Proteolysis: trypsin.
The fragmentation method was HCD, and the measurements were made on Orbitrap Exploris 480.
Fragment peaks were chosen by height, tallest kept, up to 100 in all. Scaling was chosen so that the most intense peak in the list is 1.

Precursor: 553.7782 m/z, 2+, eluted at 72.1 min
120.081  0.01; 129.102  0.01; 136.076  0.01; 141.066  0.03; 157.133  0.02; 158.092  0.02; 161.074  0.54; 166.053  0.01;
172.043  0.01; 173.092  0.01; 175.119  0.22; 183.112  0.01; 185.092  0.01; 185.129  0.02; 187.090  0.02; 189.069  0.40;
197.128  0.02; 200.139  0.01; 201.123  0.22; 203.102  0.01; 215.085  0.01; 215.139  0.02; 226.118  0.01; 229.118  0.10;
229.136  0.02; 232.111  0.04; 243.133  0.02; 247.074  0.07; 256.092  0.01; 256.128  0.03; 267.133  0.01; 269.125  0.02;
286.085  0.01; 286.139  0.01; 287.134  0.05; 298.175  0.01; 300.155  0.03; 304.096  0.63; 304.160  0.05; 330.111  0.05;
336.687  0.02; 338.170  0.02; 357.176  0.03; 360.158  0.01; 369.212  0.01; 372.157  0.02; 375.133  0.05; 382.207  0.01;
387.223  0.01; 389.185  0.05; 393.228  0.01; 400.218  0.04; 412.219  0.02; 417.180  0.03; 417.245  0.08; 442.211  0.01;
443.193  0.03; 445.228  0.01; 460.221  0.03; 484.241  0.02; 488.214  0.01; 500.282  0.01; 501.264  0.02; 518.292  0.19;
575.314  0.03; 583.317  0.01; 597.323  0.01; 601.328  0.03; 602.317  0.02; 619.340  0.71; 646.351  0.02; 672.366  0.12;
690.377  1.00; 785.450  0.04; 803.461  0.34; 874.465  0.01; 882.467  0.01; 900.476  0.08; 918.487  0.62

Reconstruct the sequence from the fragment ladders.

In neutral form, the 2+ precursor at m/z 553.7782 has a mass of 1105.542 Da.

y ions, from the C-terminus, starting at water plus a proton (19.018):
y1 175.119: +156.101 = R
y2 304.160: +129.041 = E
y3 417.245: +113.085 = L/I
y4 518.292: +101.047 = T
y5 619.340: +101.048 = T
y6 690.377: +71.037 = A
y7 803.461: +113.084 = L/I
y8 918.487: +115.026 = D
End of the y ladder to MH+: 188.06 = maybe G + M, or S + T; order not shown

b-ion series, N-terminus onward, starting at 1.007 (a proton):
b2 189.069: +188.062 = maybe G + M, or S + T; order not shown
b3 304.096: +115.027 = D
b4 417.180: +113.084 = L/I
b5 488.214: +71.034 = A

That gives [188.062 Da]DLATTLER; these steps do not settle the rest. I and L are not distinguished.

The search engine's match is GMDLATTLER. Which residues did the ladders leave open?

Gap 188.062 -> GM (188.062)
The peptide's calculated mass is 1105.544 Da.

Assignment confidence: confident, 99%
Explained peaks:
  157.133 int LA-CO
  158.092 y1-NH3
  161.074 a2
  173.092 int AT
  175.119 y1
  185.092 int TT-H2O
  185.129 int LA
  189.069 b2
  197.128 int TL-H2O
  201.123 int DL-CO
  203.102 int TT
  215.139 int TL
  229.118 int DL
  243.133 int LE
  247.074 int MD
  286.085 b3-H2O
  287.134 y2-NH3
  300.155 int DLA
  304.096 b3
  304.160 y2
  336.687 y6-H2O²⁺
  360.158 int MDL
  387.223 int LATT
  389.185 a4
  393.228 y7-H2O²⁺
  400.218 y3-NH3
  417.180 b4
  417.245 y3
  445.228 int TTLE
  460.221 a5
  488.214 b5
  500.282 y4-H2O
  501.264 y4-NH3
  518.292 y4
  601.328 y5-H2O
  602.317 y5-NH3
  619.340 y5
  672.366 y6-H2O
  690.377 y6
  785.450 y7-H2O
  803.461 y7
  900.476 y8-H2O
  918.487 y8